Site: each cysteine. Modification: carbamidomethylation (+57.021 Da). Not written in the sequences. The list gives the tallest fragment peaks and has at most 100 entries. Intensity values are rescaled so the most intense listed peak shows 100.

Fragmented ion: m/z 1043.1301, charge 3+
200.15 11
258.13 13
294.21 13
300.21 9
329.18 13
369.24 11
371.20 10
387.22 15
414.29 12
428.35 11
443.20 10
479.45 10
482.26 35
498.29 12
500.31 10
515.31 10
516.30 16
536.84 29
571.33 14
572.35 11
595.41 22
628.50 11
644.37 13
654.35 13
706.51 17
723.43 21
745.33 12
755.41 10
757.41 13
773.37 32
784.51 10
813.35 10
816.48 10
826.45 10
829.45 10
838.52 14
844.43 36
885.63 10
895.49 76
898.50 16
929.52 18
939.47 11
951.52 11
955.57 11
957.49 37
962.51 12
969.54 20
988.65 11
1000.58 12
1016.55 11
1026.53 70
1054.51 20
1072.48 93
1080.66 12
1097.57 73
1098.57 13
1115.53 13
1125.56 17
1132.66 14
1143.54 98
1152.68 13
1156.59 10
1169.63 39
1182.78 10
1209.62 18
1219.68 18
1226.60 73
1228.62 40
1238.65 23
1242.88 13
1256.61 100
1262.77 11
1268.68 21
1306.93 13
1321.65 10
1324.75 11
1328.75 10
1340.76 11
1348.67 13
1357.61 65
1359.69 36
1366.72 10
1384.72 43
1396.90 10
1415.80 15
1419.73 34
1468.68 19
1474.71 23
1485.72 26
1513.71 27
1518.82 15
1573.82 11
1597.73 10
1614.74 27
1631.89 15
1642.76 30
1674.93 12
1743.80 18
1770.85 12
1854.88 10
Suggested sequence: ERDDQEALDAIQEEQMEAMGDQLGMFK 99%
Mods: none
Precursor mass error: +3.3 ppm
Cleavages seen: 21 of 26
Precursor neutral mass: 3126.368 Da
Peaks accounted for: 294.21 is y2, 482.26 is y4, 595.41 is y5, 723.43 is y6, 838.52 is y7, 895.49 is y8, 1026.53 is y9, 1097.57 is y10, 1226.60 is y11, 1357.61 is y12, 1485.72 is y13, 1614.74 is y14, 1743.80 is y15, 1242.88 is y22 2+, 1306.93 is y23 2+, 516.30 is b4, 644.37 is b5, 773.37 is b6, 387.22 is b6 2+, 844.43 is b7, 957.49 is b8, 479.45 is b8 2+, 1072.48 is b9, 536.84 is b9 2+, 1143.54 is b10, 1256.61 is b11, 1384.72 is b12, 1513.71 is b13, 757.41 is b13 2+, 1642.76 is b14, 1770.85 is b15, 951.52 is b16 2+, 1209.62 is y11-NH3, 1468.68 is y13-NH3, 1597.73 is y14-NH3, 498.29 is b4-H2O, 755.41 is b6-H2O, 826.45 is b7-H2O, 939.47 is b8-H2O, 1054.51 is b9-H2O, 1125.56 is b10-H2O, 1238.65 is b11-H2O, 1366.72 is b12-H2O, 745.33 is a6, 929.52 is a8, 1115.53 is a10, 1228.62 is a11, 1098.57 is y10 13C

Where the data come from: Proteolysis: trypsin. Instrument used: Orbitrap Fusion Lumos. Expect fragment mass errors of up to 0.5 m/z.